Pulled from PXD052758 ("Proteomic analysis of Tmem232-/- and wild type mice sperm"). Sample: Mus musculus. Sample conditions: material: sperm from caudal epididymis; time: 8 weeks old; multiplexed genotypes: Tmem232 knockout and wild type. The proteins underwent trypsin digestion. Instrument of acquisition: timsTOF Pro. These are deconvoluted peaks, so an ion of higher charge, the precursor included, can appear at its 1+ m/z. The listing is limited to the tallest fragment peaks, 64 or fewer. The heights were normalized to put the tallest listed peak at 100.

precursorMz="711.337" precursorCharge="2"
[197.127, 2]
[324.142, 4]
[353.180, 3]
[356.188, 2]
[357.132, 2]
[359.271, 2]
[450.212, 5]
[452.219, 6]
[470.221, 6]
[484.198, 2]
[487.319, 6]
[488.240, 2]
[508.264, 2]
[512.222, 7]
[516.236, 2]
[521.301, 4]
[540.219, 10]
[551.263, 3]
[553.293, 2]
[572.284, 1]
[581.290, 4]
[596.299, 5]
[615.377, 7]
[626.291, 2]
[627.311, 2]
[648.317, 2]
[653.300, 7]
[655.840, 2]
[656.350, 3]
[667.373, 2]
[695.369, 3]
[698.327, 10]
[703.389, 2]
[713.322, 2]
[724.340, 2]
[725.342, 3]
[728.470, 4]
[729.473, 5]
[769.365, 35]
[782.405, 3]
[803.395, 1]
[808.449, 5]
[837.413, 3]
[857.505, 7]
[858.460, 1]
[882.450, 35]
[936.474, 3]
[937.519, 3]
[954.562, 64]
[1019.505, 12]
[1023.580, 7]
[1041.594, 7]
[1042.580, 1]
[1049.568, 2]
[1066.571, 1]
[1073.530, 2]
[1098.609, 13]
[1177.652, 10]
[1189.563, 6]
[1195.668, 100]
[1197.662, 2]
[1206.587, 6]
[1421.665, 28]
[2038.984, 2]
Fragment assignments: 450.212 = y4 | 551.263 = y5 | 698.327 = y6 | 769.365 = y7 | 882.450 = y8 | 1019.505 = y9 | 540.219 = b4 | 653.300 = b5 | 724.340 = b6 | 512.222 = a4 | 1421.665 = prec | 508.264 = internal-WHLA
Rank 1: TDWHLAFTGMSR (99%)
PTMs: none
Calculated mass: 1420.6558 Da
Explained intensity: 32%
Cleavages seen: 6 of 11
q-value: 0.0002
From protein: Protein PRRC1 (Prrc1, Q3UPH1)
Organism: Mus musculus
Precursor neutral mass: 1420.659 Da
Residues the ladder does not order: T1-W3, G9-R12